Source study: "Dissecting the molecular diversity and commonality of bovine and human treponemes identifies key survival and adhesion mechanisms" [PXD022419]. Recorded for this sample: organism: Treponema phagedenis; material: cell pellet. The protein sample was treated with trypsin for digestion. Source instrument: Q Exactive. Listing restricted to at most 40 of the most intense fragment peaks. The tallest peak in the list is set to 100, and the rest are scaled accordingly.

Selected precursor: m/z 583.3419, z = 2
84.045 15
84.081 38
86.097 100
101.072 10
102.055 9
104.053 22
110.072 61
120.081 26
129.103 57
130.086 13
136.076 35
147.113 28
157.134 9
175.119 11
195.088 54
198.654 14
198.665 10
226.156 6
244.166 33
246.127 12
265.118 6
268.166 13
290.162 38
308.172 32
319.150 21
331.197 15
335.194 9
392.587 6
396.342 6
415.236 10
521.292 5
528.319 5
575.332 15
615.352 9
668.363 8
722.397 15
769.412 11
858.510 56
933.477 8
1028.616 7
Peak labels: 147.113 -> y1 | 244.166 -> y2 | 331.197 -> y3 | 858.510 -> y8 | 1028.616 -> y10 | 195.088 -> b2 | 308.172 -> b3 | 575.332 -> b6 | 722.397 -> b7 | 129.103 -> y1-H2O | 130.086 -> y1-NH3 | 226.156 -> y2-H2O | 290.162 -> b3-H2O | 268.166 -> int(GIP) | 415.236 -> int(PAVF) | 528.319 -> int(PAVFL) | 615.352 -> int(PAVFLS) | 84.081 -> Imm-K-NH3 | 86.097 -> Imm-L/I | 110.072 -> Imm-H | 120.081 -> Imm-F
Sequence: HGIPAVFLSPK
Certainty: very high, 99%
Monoisotopic mass: 1164.6655 Da
Explained intensity: 74%
Cleavages seen: 8 of 10
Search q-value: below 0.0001
Neutral mass: 1164.669 Da
Stretches of unproven order: P4-V6